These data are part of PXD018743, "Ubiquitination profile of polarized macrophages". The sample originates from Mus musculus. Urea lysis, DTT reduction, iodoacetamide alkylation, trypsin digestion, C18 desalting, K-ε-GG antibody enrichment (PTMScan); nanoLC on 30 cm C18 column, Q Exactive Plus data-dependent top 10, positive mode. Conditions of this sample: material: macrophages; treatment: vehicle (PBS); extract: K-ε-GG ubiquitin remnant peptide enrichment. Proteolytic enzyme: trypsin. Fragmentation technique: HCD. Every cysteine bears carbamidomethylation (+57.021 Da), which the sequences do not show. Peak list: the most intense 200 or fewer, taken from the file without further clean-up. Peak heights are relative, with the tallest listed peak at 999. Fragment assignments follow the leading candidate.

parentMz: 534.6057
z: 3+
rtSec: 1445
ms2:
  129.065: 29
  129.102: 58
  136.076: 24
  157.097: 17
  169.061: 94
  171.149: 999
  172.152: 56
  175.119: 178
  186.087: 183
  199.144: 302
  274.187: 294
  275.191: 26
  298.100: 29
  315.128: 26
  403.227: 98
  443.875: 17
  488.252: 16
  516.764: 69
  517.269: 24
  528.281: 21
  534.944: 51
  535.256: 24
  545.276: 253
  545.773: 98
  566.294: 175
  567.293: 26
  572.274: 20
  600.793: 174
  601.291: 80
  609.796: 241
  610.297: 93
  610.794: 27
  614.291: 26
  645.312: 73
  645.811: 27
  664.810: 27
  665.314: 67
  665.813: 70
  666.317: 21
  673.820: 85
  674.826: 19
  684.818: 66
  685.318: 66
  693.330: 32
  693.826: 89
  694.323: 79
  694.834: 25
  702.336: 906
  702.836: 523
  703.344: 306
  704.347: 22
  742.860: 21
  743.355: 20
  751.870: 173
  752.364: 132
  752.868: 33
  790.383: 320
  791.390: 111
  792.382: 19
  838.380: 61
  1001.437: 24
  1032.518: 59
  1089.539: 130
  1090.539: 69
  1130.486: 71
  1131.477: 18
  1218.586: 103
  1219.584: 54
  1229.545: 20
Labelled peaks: y1 175.119, y2 274.187, y3 403.227, y4 566.294, y6 790.383, y7 1032.518, y7^2+ 516.764, y8 1089.539, y8^2+ 545.276, y9 1218.586, y9^2+ 609.796, y10^2+ 673.820, y11^2+ 702.336, y12^2+ 751.870, b2 199.144, b11^2+ 664.810, y9-H2O^2+ 600.793, y10-NH3^2+ 665.314, y11-H2O^2+ 693.330, y11-NH3^2+ 693.826, y12-H2O^2+ 742.860, a2 171.149, int(VG-CO) 129.102, int(VG) 157.097, int(GQ) 186.087, int(GQE) 315.128, Imm-Y 136.076, a2 isotope 172.152, y2 isotope 275.191, y7^2+ isotope 517.269, y8^2+ isotope 545.773, y4 isotope 567.293, y9-H2O^2+ isotope 601.291, y9^2+ isotope 610.297, y9^2+ 2nd isotope 610.794, y10-NH3^2+ isotope 665.813, y10-NH3^2+ 2nd isotope 666.317, y11-NH3^2+ isotope 694.323, y11^2+ isotope 702.836, y11^2+ 2nd isotope 703.344, y12-H2O^2+ isotope 743.355, y12^2+ isotope 752.364, y12^2+ 2nd isotope 752.868, y6 isotope 791.390, y8 isotope 1090.539, y9 isotope 1219.584
Candidate sequences:
- VVGQEGK(gg)SHYEVR (0.99)
PTMs: a diglycine remnant of ubiquitin on K7
Calculated mass: 1600.7958 Da
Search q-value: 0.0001